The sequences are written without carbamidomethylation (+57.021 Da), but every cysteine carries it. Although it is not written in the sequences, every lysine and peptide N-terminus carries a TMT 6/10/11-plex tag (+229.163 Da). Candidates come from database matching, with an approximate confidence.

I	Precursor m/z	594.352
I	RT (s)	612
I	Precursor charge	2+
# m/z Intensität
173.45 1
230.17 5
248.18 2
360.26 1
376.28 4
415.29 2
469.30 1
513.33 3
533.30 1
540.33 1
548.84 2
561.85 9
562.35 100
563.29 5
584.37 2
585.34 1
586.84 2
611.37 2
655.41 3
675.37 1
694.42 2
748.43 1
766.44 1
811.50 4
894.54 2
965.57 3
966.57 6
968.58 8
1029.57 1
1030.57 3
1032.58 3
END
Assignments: 376.28 y1 +K | 513.33 y2 +H | 584.37 y3 +A | 655.41 y4 +A | 811.50 y6 +GV | 533.30 b3 +M(ox)GV | 675.37 b5 +AA | 469.30 b3-CH4SO | 540.33 b4-CH4SO | 611.37 b5-CH4SO | 748.43 b6-CH4SO | 562.35 precursor-CH4SO 2+ | 585.34 precursor-H2O 2+ | 230.17 intact tag
Ranking: {"M(ox)GVAAHK": "very likely, 90%"}
Formula: C46[13C]8H92N12[15N]2O13S | Monoisotopic mass: 1186.6898 Da | Matched intensity: 71% | Backbone bonds with an ion: 5 of 6 | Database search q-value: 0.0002 | From protein: Protein S100-A8 (S100A8, P05109) | Order not fixed by the main ion series: G2-V3

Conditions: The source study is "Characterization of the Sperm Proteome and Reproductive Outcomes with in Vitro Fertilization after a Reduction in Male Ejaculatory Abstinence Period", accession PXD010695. The sample under study is from Homo sapiens. Sample conditions: material: sperm from semen; clinical group: normal. Protein digestion was performed with trypsin. These are HCD spectra acquired on Orbitrap Fusion.